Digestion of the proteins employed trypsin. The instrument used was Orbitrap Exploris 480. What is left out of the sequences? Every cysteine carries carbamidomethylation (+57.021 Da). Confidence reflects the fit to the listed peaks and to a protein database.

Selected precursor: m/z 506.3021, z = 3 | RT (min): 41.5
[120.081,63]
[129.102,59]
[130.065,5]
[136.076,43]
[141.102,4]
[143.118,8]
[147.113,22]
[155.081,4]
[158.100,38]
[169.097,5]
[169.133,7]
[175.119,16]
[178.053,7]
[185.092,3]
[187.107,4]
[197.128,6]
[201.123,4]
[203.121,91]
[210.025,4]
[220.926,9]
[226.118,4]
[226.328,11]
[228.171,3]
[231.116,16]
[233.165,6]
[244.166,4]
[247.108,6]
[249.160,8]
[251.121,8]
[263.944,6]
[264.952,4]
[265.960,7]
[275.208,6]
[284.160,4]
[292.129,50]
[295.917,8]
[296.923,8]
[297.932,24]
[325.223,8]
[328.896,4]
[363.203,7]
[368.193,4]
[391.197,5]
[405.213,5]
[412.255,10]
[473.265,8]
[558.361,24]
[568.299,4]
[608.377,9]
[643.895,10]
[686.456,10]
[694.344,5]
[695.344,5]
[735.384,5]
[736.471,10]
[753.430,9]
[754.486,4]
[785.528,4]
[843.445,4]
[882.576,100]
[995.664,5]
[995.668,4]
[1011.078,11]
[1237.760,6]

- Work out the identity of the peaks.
  immonium F = 120.081, y1-18 = 129.102, y1 = 147.113, int(VS-18) = 169.097, int(PV-28) = 169.133, int(PS) = 185.092, int(VS) = 187.107, int(PV) = 197.128, a2 = 203.121, int(VK) = 228.171, b2 = 231.116, y2 = 275.208, int(PSV) = 284.160, int(SGF) = 292.129, int(PVK) = 325.223, int(VSGF) = 391.197, int(SGFI) = 405.213, int(VKPS) = 412.255, y5 = 558.361, int(PVKPSV) = 608.377, y12(2+) = 643.895, y6 = 686.456, y7 = 785.528, y8 = 882.576, y9 = 995.664

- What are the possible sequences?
  MVSGFIPVKPSVKK (near certain)

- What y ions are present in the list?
  y1, y2, y5, y6, y7, y8, y9 and y12.